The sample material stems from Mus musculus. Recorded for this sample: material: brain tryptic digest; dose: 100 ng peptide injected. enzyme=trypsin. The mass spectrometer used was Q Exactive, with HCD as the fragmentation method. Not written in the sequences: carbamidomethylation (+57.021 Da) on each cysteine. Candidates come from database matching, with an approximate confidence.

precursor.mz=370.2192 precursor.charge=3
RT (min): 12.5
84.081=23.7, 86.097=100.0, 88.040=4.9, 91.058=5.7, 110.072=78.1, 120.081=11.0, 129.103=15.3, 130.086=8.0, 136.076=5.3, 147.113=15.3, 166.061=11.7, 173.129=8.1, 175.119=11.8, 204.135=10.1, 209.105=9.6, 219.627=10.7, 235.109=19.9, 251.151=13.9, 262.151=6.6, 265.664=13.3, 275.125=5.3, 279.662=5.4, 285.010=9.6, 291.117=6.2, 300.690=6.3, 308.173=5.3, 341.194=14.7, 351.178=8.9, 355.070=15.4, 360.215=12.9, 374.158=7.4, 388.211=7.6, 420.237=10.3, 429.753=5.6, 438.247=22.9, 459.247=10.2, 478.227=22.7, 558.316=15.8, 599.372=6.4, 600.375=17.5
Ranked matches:
1. LHHAVIPHGK 0.99
Elemental formula: C51H81N17O11
Bond coverage: 8 of 9
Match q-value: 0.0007
Protein: NADH dehydrogenase [ubiquinone] 1 alpha subcomplex subunit 9, mitochondrial (Ndufa9, Q9DC69)
Taxon: Mus musculus
Neutral mass: 1107.636 Da
Termini: one end was not made by the enzyme
Explained peaks: 86.097: immonium L/I, 110.072: immonium H, 84.081: immonium K-NH3, 438.247: y(4)+, 558.316: b(5)+, 129.103: y(1)-H2O+, 147.113: y(1)+, 341.194: y(3)+, 251.151: b(2)+, 360.215: a(3)+, 219.627: y(4)++, 420.237: y(4)-H2O+, 459.247: b(4)+, 204.135: y(2)+, 209.105: int(HA), 130.086: y(1)-NH3+, 388.211: b(3)+, 429.753: y(8)++, 279.662: b(5)++, 275.125: int(HH), 308.173: int(HAV)